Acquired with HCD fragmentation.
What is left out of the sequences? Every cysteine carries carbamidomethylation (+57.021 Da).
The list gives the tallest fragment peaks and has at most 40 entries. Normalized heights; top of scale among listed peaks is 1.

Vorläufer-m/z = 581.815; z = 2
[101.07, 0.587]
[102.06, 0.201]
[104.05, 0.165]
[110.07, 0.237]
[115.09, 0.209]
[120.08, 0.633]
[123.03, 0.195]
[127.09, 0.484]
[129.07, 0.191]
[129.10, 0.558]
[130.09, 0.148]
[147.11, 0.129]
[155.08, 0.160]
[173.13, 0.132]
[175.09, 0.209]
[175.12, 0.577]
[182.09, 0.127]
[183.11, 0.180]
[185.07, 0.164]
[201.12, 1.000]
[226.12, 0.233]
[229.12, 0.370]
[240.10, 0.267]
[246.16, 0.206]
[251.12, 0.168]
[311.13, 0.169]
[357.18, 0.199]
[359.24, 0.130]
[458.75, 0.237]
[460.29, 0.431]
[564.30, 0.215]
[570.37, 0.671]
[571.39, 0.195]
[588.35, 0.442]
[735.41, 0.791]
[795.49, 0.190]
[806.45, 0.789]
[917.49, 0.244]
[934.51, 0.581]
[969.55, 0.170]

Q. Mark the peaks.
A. a2 (201.12), y6 (735.41), y7 (806.45), imm. F (120.08), imm. Q (101.07), y8 (934.51), y1 (175.12), y5 (588.35), y4 (460.29), b2 (229.12), y8-H2O++ (458.75), y2 (246.16), imm. E (102.06), b3 (357.18), y3 (359.24)

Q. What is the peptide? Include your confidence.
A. VEQAFQTIAR (very high, 99%)

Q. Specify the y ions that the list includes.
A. y1, y2, y3, y4, y5, y6, y7 and y8.

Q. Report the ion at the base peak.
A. The m/z 201.12 peak is a2, meaning the first 2 residues (VE), charge 1+, minus CO.